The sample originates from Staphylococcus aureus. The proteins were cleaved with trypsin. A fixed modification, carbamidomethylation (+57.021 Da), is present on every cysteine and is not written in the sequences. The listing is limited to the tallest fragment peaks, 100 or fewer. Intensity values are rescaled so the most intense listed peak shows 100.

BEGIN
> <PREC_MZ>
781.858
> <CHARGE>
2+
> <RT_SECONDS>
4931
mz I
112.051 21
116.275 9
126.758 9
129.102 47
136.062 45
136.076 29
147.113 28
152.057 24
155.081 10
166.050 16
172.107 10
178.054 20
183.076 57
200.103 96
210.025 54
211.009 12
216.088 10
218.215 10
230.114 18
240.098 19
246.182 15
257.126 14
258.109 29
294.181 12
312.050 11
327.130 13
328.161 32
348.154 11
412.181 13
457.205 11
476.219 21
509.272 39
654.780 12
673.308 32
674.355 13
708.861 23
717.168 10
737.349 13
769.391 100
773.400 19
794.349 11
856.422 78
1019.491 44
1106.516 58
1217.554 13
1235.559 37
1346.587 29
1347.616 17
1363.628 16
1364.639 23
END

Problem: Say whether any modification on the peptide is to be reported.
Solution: Nope.

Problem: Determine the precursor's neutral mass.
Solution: That works out to 1561.701 Da: (m/z − 1.00728) × 2.

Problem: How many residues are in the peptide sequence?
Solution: A total of 13 residues.

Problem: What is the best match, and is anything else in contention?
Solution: AQQESYSPYSQFK
Conf.: 99%

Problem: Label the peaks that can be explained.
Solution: 129.102 y1-18, 136.076 Y immonium, 147.113 y1, 172.107 a2, 183.076 b2-17, 200.103 b2, 230.114 QE-28 internal, 240.098 QE-18 internal, 257.126 QQ internal, 258.109 QE internal, 294.181 y2, 328.161 b3, 348.154 YSP internal, 457.205 b4, 509.272 y4, 673.308 y11-18^2+, 769.391 y6, 856.422 y7, 1019.491 y8, 1106.516 y9, 1217.554 y10-18, 1235.559 y10, 1346.587 y11-17, 1363.628 y11, 1364.639 y11 iso1

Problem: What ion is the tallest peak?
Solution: m/z 769.391 corresponds to y6, i.e. the last 6 residues (PYSQFK), charge 1+.